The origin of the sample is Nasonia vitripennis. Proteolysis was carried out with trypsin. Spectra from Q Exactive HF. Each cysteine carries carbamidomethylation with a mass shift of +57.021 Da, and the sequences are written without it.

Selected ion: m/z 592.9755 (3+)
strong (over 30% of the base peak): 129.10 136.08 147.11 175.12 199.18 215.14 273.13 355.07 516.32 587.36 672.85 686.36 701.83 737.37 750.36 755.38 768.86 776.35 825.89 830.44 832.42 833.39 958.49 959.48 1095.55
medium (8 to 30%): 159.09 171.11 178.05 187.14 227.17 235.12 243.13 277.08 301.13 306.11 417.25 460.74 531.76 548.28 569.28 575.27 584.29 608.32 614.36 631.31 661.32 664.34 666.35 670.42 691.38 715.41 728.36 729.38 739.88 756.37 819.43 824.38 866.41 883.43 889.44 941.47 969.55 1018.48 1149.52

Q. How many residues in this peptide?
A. Its length is 16 residues.

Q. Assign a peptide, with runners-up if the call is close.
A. IGQFHVHGADQAVIER (high, 99%)

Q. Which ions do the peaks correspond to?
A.
175.12 y1
417.25 y3
516.32 y4
587.36 y5
715.41 y6
830.44 y7
958.49 y9
1095.55 y10
548.28 y10^2
666.35 y12^2
739.88 y13^2
832.42 y15^2
171.11 b2
819.43 b7
531.76 b10^2
631.31 b12^2
941.47 y9-17
Likely also present: M[Oxidation]ETPGVMEIDNDEKR (3+, m/z 593.93): b2 277.08, y5 661.32, y6 776.35, y7 889.44, y8 1018.48, y9 1149.52